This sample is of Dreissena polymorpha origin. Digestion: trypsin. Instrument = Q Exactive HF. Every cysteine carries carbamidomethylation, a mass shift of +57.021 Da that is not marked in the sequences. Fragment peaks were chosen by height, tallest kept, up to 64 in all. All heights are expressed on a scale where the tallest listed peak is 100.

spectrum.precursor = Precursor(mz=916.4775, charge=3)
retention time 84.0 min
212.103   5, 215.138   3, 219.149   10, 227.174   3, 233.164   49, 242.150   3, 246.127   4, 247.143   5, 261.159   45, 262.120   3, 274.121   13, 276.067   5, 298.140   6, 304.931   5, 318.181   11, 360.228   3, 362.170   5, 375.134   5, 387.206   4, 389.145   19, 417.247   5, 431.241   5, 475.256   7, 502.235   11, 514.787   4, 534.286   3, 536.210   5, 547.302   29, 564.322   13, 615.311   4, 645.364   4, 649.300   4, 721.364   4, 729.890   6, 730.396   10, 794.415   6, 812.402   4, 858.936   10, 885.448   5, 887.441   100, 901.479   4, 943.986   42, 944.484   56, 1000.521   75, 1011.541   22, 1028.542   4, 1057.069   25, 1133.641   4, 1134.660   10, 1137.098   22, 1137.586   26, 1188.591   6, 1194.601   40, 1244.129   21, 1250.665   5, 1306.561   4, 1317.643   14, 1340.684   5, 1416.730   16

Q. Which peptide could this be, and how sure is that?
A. LFVDCILIGEETTEVPIRDALMGR, 0.99

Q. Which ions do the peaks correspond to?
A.
int(FV-CO): 219.149
int(IL): 227.174
a2: 233.164
int(CI-CO): 246.127
int(FV): 247.143
b2: 261.159
int(CI): 274.121
int(DC): 276.067
b3: 360.228
int(FVD): 362.170
int(VDC): 375.134
int(CIL): 387.206
int(DCI): 389.145
b4: 475.256
int(DCIL): 502.235
y9^2: 514.787
y5: 547.302
y10^2: 564.322
y13^2: 729.890
y13^2+i: 730.396
y14^2: 794.415
y15^2: 858.936
y16^2: 887.441
y17^2: 943.986
y17^2+i: 944.484
y18^2: 1000.521
y9-NH3: 1011.541
y19^2: 1057.069
y20^2: 1137.098
y21^2: 1194.601
y22^2: 1244.129
y12-NH3: 1340.684

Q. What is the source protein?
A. Thrombospondin (DPMN_108994, A0A9D4QLI8), residues 101 to 124.

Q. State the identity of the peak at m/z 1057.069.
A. That's y19^2 at m/z 1057.069, in other words the last 19 residues (ILIGEETTEVPIRDALMGR), charge 2+.